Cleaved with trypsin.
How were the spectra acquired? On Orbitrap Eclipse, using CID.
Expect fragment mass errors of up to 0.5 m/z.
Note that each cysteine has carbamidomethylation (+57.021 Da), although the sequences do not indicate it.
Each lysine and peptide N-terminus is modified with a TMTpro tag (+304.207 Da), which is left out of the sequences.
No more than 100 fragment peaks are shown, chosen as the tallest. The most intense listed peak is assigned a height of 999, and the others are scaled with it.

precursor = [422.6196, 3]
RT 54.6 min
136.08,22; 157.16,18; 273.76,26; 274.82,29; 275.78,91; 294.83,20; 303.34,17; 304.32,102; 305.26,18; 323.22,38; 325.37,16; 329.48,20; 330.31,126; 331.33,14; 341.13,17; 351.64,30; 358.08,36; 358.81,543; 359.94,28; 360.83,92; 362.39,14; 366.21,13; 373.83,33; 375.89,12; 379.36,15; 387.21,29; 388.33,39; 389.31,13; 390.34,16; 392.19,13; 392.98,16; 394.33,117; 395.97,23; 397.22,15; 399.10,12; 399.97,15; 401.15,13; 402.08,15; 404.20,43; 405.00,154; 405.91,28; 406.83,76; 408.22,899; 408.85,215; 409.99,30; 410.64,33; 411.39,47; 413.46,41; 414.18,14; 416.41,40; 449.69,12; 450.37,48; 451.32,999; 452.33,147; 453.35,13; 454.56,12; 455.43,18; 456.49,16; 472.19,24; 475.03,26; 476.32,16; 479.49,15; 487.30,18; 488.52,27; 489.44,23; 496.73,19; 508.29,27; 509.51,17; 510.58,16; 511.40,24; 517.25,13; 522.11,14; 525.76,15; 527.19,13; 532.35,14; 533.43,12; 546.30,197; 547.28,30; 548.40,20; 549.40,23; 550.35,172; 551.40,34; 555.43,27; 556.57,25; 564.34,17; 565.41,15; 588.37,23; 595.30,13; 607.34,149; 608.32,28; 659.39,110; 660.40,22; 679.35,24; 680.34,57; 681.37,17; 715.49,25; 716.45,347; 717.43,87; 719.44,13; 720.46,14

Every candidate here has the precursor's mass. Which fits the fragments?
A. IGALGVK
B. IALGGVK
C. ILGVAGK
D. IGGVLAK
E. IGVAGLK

Candidate A. For the b and y ions, the match counts are 12 for A, 9 for B, 3 for C, 5 for D and 4 for E.

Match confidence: high
Labelled peaks: 275.78: y2^2, 304.32: y3^2, 330.31: b4^2, 358.81: b5^2, 360.83: y4^2, 408.22: b6^2, 451.32: y1, 452.33: y1+i, 546.30: b3, 547.28: b3+i, 550.35: y2, 551.40: y2+i, 607.34: y3, 608.32: y3+i, 659.39: b4, 660.40: b4+i, 716.45: b5, 717.43: b5+i